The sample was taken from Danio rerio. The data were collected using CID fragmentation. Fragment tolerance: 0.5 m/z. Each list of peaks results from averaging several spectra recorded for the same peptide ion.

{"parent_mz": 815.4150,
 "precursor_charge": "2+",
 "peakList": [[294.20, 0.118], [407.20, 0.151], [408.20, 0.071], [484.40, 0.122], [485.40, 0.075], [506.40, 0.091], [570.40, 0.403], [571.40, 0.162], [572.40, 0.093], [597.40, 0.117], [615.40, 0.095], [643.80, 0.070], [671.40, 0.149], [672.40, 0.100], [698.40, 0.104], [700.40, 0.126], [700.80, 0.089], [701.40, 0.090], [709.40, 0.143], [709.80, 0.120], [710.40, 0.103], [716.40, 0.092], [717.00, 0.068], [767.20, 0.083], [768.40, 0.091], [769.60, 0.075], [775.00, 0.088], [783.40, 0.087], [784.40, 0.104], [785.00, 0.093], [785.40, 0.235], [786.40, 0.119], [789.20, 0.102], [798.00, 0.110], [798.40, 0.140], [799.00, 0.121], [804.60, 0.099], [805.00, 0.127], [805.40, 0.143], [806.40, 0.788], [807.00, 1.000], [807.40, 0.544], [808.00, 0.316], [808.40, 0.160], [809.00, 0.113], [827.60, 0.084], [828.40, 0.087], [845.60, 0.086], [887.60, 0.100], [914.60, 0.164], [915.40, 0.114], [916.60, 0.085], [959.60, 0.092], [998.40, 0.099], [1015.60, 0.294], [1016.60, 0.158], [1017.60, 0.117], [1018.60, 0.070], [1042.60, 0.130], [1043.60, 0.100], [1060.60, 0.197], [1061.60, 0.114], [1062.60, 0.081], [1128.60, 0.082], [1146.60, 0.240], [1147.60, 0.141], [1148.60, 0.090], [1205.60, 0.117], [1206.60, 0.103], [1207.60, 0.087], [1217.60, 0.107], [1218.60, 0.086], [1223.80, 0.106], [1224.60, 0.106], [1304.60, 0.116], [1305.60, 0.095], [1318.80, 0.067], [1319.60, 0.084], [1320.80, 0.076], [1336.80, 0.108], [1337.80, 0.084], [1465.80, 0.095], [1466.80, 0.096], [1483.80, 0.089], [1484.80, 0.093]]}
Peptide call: VLLSAMTENTYLM(ox)K
Reliability: secure
Modified residues: oxidation on M13
Explained intensity: 51%
Order not shown by the fragments: V1-L2
Peak assignments: y2 = 294.20; y3 = 407.20; b5 = 484.40; y4 = 570.40; y4 isotope = 571.40; b6-H2O = 597.40; b6 = 615.40; y11-H2O++ = 643.80; y5 = 671.40; b7-H2O = 698.40; y12++ = 709.40; b7 = 716.40; y6-NH3 = 768.40; y6 = 785.40; y6 isotope = 786.40; parent-H2O++ = 806.40; b8-H2O = 827.60; b8 = 845.60; y7 = 914.60; y7 isotope = 915.40; b9 = 959.60; y8 = 1015.60; y8 isotope = 1016.60; b10-H2O = 1042.60; b10 = 1060.60; b10 isotope = 1061.60; y9-H2O = 1128.60; y9 = 1146.60; y9 isotope = 1147.60; b11-H2O = 1205.60; y10 = 1217.60; y10 isotope = 1218.60; b11 = 1223.80; y11 = 1304.60; y11 isotope = 1305.60; b12-H2O = 1318.80; b12 = 1336.80; b12 isotope = 1337.80; b13-H2O = 1465.80; b13-NH3 = 1466.80; b13 = 1483.80; b13 isotope = 1484.80